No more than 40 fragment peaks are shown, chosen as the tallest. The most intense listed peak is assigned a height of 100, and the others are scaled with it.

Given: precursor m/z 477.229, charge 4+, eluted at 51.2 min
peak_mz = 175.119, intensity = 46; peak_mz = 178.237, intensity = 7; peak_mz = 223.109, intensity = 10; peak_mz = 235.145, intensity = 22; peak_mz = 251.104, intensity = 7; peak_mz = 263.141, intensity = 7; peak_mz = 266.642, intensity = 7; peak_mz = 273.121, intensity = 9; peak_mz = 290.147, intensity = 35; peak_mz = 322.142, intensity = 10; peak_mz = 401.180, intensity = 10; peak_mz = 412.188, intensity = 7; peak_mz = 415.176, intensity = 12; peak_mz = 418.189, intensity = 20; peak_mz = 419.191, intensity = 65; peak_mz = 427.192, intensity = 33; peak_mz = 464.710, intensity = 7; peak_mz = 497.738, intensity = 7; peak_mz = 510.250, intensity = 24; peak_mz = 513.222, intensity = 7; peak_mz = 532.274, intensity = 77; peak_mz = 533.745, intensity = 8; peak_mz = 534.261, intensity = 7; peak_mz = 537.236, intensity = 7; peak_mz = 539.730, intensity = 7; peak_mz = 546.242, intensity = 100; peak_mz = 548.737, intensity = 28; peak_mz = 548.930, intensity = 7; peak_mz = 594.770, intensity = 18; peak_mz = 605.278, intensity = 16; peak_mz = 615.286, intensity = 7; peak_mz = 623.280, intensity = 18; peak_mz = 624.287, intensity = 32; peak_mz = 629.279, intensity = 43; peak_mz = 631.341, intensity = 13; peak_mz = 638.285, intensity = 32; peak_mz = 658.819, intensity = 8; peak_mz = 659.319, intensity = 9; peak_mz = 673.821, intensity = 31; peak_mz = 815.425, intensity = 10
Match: YVSYALLAGDPSVLEDR with a calcium ion in place of two protons (+37.947 Da) (unlocalised) - fairly high, 90%
Measured neutral mass: 1904.887 Da
Fragment assignments: 175.12: y1; 223.11: internal SY-CO; 235.15: a2; 251.10: internal SY; 263.14: b2; 266.64: y4²⁺; 273.12: y2-NH3; 290.15: y2; 322.14: internal SYA; 401.18: y3-H2O; 419.19: y3; 513.22: y9²⁺; 532.27: y4; 539.73: y10-H2O²⁺; 548.74: y10²⁺; 605.28: y11²⁺; 631.34: y5; 815.43: y7

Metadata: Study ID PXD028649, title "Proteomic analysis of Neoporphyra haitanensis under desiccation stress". Taxonomy: Pyropia haitanensis. Digestion protease: trypsin. The instrument was Orbitrap Fusion Lumos, and the fragmentation method was HCD.